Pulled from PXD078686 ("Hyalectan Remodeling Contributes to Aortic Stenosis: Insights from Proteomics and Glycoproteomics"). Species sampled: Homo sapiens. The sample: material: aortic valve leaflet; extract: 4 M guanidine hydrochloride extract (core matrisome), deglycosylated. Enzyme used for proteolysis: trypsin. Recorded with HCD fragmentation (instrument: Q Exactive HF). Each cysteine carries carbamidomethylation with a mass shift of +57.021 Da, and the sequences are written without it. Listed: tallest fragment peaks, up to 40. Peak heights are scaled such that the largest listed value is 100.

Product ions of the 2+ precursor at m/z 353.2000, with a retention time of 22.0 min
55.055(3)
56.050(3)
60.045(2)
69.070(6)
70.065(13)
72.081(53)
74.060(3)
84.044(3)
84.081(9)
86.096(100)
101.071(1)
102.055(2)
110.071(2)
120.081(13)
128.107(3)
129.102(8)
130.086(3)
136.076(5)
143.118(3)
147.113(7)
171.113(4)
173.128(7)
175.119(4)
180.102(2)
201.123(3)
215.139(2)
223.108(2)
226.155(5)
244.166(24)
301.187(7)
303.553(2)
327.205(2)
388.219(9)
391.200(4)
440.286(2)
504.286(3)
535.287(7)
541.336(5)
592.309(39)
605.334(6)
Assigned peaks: 60.045 Imm-S, 70.065 Imm-P, 84.081 Imm-K-NH3, 86.096 Imm-L/I, 120.081 Imm-F, 129.102 y1-H2O, 130.086 y1-NH3, 143.118 a2, 147.113 y1, 171.113 b2, 226.155 y2-H2O, 244.166 y2, 301.187 y3, 388.219 y4, 535.287 y5, 592.309 y6
Candidate: IGFSGPK
Chance of being right: 99%
Modifications: none
Molecular formula: C33H52N8O9
Share of listed intensity explained: 66%
Backbone bonds with an ion: 6 of 6
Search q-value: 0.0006
From protein: Neuroblast differentiation-associated protein AHNAK (AHNAK, Q09666)
Protein positions: 4930-4936
Protein's organism: Homo sapiens
Neutral mass: 704.385 Da